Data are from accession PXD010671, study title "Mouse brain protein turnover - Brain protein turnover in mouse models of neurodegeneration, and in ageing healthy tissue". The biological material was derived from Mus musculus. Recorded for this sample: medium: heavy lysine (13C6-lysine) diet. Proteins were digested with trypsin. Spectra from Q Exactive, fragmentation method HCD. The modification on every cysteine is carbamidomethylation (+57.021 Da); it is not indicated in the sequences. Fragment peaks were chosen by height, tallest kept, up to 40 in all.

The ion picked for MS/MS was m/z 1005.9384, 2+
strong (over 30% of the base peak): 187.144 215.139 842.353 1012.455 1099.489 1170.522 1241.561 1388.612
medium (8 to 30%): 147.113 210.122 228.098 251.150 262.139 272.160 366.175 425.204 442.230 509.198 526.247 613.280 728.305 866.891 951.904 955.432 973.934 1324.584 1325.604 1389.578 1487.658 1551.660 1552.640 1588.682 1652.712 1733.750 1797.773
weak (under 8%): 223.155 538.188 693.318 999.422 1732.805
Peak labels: {"y1": 147.113, "y2": 262.139, "y3": 425.204, "y4": 526.247, "y5": 613.280, "y6": 728.305, "y7": 842.353, "y8": 955.432, "y9": 1012.455, "y10": 1099.489, "y11": 1170.522, "y12": 1241.561, "y13": 1388.612, "y14": 1551.660, "y15": 1652.712, "b2": 215.139, "b3": 272.160, "y14-CH4SO": 1487.658, "b5-H2O": 442.230, "a2": 187.144}
Candidates: {"TIGSTYM(+15.99)AASGLNDSTYDK": "fairly high"}
Modified residues: oxidation on M7
Mass error: -13.2 ppm
Cleavages seen: 17 of 18
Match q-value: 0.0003
From protein: Adenylate cyclase type 5 (Adcy5, P84309)
Species: Mus musculus
Precursor neutral mass: 2009.862 Da